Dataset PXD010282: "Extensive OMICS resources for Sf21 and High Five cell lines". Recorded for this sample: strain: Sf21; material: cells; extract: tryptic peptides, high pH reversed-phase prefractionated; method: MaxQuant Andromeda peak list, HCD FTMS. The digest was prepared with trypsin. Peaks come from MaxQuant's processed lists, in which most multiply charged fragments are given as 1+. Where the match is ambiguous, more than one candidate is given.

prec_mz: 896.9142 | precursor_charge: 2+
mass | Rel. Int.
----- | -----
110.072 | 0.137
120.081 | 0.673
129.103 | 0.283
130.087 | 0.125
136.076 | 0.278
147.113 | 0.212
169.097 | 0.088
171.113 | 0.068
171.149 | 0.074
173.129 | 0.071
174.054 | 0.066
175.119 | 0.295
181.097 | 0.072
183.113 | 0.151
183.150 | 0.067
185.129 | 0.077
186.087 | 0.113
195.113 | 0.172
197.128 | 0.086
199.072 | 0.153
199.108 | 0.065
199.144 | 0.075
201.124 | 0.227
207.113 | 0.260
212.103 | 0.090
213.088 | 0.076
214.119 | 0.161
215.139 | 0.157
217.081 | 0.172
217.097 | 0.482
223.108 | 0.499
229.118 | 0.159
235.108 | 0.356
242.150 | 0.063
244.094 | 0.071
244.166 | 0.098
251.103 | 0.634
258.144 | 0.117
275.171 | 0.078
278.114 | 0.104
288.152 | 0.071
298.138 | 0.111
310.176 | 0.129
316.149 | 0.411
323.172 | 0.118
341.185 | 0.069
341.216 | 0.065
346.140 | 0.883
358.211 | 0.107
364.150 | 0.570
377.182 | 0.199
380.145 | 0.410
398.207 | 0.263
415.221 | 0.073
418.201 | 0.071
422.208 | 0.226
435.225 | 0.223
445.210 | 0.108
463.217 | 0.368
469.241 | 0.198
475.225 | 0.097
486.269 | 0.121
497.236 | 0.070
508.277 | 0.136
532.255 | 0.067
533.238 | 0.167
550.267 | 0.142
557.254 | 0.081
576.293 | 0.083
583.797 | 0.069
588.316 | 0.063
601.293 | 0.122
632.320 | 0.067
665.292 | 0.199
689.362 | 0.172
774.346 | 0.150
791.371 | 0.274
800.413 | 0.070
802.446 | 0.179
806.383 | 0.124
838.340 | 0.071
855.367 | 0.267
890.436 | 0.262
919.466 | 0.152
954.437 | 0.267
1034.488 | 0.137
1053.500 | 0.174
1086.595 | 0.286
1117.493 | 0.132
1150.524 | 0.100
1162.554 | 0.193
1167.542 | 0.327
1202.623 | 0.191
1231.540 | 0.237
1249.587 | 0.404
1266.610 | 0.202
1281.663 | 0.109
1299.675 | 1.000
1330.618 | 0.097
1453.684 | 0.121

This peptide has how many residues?
14 amino acid residues.

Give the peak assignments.
y1 +K = 147.113, y2 +Q = 275.171, y3 +M(ox) = 422.208, y4 +Q = 550.267, y5 +D = 665.292, y6 +W(kyn) = 855.367, y7 +V = 954.437, y8 +Y = 1117.493, y9 +N = 1231.540, y10 +V = 1330.618, b2 +FS = 235.108, b3 +E = 364.150, b4 +V = 463.217, y1-18 = 129.103, y1-17 = 130.087, y2-17 = 258.144, y3-64 = 358.211, y4-64 = 486.269, y4-18 = 532.255, y4-17 = 533.238, y5-64 = 601.293, y6-64 = 791.371, y6-17 = 838.340, y7-64 = 890.436, y8-64 = 1053.500, y9-64 = 1167.542, y10-64 = 1266.610, b2-18 = 217.097, b3-18 = 346.140, b4-18 = 445.210, a2 = 207.113, a4 = 435.225, internal SEV-18 = 298.138, internal SEV = 316.149, internal VNY = 377.182, internal SEVV = 415.221, immonium F = 120.081, immonium Y = 136.076

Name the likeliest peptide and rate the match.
{"FSEVVNYVW(kyn)DQM(ox)QK": "fairly high"}

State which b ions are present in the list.
b2, b3 and b4.

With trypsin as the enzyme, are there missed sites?
Zero missed sites.

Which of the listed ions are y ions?
y1, y2, y3, y4, y5, y6, y7, y8, y9 and y10.

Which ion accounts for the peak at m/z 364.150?
m/z 364.150 = b3; the first 3 residues (FSE), charge 1+.